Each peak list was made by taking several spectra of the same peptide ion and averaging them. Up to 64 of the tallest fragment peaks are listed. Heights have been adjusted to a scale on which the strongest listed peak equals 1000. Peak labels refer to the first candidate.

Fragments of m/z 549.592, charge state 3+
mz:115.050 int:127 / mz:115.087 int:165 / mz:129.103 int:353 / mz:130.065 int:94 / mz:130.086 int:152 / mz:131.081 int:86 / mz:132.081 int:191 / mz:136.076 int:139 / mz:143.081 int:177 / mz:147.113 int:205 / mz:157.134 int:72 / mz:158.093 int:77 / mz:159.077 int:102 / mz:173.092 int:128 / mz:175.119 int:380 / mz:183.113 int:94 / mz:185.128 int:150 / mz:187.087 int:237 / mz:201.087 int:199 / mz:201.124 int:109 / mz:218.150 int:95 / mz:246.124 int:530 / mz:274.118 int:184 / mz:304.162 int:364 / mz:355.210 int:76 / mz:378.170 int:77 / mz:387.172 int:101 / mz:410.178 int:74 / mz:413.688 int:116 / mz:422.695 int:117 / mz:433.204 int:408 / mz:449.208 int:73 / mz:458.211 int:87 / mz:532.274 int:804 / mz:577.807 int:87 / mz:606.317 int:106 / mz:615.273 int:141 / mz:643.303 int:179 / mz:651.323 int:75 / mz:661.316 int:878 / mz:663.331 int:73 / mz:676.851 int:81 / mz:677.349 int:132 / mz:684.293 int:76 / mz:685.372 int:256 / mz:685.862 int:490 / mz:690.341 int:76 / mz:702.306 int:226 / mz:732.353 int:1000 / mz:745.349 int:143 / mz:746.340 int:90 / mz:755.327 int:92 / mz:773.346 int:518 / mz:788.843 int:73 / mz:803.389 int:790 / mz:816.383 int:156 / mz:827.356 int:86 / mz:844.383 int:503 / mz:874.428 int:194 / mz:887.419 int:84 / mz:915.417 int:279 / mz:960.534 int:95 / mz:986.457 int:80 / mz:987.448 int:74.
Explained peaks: 175.12 y1, 304.16 y2, 433.20 y3, 532.27 y4, 661.32 y5, 732.35 y6, 803.39 y7, 874.43 y8, 615.27 b4, 702.31 b5, 773.35 b6, 387.17 b6++, 844.38 b7, 422.70 b7++, 915.42 b8, 458.21 b8++, 986.46 b9, 158.09 y1-NH3, 643.30 y5-H2O, 684.29 b5-H2O, 755.33 b6-H2O, 378.17 b6-H2O++, 827.36 b7-NH3, 413.69 b7-H2O++, 449.21 b8-H2O++, 745.35 a6, 816.38 a7, 887.42 a8, 115.09 internal-AA-CO, 131.08 internal-SA-CO, 143.08 internal-AA, 159.08 internal-SA, 173.09 internal-AE-CO, 201.09 internal-AE, 746.34 a6 iso1, 987.45 b9 iso1
Best candidate: (pam)-REEESAAAAEVEER
Confidence: very high
Alternatives: none close
Matched intensity: 67%
Backbone bonds with an ion: 10 of 13
Order taken from the database: R1-E4

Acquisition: Biological source: Escherichia coli. Fragmentation method: HCD.